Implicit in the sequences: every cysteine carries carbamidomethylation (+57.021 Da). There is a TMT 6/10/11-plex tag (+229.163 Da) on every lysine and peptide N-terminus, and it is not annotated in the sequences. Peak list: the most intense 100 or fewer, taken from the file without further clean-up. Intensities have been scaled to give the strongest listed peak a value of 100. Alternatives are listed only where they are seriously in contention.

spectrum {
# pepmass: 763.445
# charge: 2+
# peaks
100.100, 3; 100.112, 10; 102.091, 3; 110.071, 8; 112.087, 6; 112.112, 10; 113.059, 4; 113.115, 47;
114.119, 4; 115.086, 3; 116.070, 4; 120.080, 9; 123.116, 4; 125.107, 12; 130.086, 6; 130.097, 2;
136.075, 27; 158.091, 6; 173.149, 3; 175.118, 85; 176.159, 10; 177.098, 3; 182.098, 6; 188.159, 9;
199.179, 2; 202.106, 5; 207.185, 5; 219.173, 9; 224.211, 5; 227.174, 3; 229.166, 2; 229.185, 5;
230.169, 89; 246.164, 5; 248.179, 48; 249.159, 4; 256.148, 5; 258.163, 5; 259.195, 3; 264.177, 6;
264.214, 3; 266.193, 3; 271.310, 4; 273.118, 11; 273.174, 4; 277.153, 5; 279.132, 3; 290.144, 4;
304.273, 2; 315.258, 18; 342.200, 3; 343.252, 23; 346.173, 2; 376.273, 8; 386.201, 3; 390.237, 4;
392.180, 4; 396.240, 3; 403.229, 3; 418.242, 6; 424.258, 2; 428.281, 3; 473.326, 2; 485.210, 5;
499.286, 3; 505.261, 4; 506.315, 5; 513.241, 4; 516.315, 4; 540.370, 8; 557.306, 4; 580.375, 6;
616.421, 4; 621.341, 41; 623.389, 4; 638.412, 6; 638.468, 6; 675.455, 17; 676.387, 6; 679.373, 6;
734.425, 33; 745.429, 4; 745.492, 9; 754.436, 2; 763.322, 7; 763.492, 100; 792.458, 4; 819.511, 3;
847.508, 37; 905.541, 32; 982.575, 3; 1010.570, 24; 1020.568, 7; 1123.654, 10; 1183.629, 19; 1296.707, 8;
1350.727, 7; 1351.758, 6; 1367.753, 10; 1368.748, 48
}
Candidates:
1) LYDLIYIIDR (prob. 99%)
Monoisotopic mass: 1524.8755 Da; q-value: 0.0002; Protein: Laminin subunit gamma-1 (NEMVEDRAFT_v1g119462, A7SIF3); Protein positions: 1033-1042; Observed mass: 1524.875 Da; Residues whose order the peaks leave open: none
Fragment ions: 112.087 = R-17 immonium, 136.075 = Y immonium, 158.091 = y(1)-17, 175.118 = y(1), 199.179 = int. LI-28, 227.174 = int. LI, 230.169 = cleaved tag, 249.159 = int. IY-28, 273.118 = y(2)-17, 277.153 = int. IY, 290.144 = y(2), 315.258 = a(1), 342.200 = int. DLI, 343.252 = b(1), 386.201 = y(3)-17, 390.237 = int. LIY, 392.180 = int. YDL, 403.229 = y(3), 499.286 = y(4)-17, 505.261 = int. YDLI, 506.315 = b(2), 516.315 = y(4), 621.341 = b(3), 679.373 = y(5), 734.425 = b(4), 754.436 = precursor-18^2, 792.458 = y(6), 819.511 = a(5), 847.508 = b(5), 905.541 = y(7), 982.575 = a(6), 1010.570 = b(6), 1020.568 = y(8), 1123.654 = b(7), 1183.629 = y(9), 1351.758 = b(9)

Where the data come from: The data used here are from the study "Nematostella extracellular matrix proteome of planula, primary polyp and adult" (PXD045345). Sample organism: Nematostella vectensis. Experimental condition: material: decellularized mesoglea (extracellular matrix). Proteins were subjected to digestion with trypsin. Spectra from Q Exactive.